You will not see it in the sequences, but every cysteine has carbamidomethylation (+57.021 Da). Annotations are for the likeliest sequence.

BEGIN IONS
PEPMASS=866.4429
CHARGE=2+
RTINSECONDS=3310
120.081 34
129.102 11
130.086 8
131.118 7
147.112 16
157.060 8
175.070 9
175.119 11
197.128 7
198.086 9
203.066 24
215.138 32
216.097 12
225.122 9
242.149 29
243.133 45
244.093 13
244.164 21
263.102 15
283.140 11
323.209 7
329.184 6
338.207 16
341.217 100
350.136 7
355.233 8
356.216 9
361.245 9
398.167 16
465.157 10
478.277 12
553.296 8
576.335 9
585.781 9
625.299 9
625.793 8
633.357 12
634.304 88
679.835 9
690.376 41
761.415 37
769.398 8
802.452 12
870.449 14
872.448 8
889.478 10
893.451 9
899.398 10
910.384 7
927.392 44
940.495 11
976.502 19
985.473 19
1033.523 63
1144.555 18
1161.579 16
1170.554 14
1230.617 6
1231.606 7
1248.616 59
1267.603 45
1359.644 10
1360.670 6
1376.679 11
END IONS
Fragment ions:
y1	147.11
y3	361.25
y5	576.34
y6	633.36
y7	690.38
y8	761.42
y9	889.48
y10	976.50
y11	1033.52
y12	1161.58
y13	1248.62
y14	1376.68
b2	243.13
b3	356.22
y1-H2O	129.10
y1-NH3	130.09
y9-NH3	872.45
y12-NH3	1144.56
y13-H2O	1230.62
y13-NH3	1231.61
y14-NH3	1359.64
y14-H2O++	679.84
b2-H2O	225.12
b3-H2O	338.21
b5-H2O	553.30
a2	215.14
internal QS-H2O	198.09
internal QS	216.10
internal LQ	242.15
internal LQS	329.18
internal LLQ	355.23
Leading candidate: ELLQSQGSQAGGSQTLK (confidence 0.99)
Error: -5.0 ppm | Backbone bonds with an ion: 13 of 16 | Protein's organism: Mus musculus | Neutral mass: 1730.871 Da | Specificity: one end was not made by the enzyme | Order taken from the database: E1-L2, S13-Q14, T15-L16

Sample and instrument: Sample organism: Mus musculus. Sample conditions: genotype: wild type. Proteolytic enzyme: trypsin. Spectra were acquired by HCD fragmentation; the instrument was Q Exactive Plus.